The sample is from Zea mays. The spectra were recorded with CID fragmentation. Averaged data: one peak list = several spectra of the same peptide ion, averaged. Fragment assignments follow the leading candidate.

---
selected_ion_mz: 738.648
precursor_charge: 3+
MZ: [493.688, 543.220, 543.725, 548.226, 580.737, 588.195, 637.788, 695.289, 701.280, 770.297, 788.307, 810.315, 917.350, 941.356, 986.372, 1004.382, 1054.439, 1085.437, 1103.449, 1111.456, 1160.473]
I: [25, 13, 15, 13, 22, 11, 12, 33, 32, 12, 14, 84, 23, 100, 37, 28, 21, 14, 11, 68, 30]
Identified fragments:
493.688,b9-H2O 2+
543.220,b10-H2O 2+
543.725,b10-H2O 2+ isotope
548.226,y4
580.737,b11 2+
588.195,b5
695.289,y5
701.280,b6
770.297,b7-H2O
788.307,b7
810.315,y6
917.350,b8
941.356,y7
986.372,b9-H2O
1004.382,b9
1054.439,y8
1085.437,b10-H2O
1103.449,b10
1111.456,y9
1160.473,b11
Leading candidate: GHDDYLSESVGIMDFEEDR 99%
PTMs: none; Molecular formula: C93H136N24O37S; Calculated monoisotopic mass: 2212.9219 Da; Intensity explained: 98%; Bond coverage: 11 of 18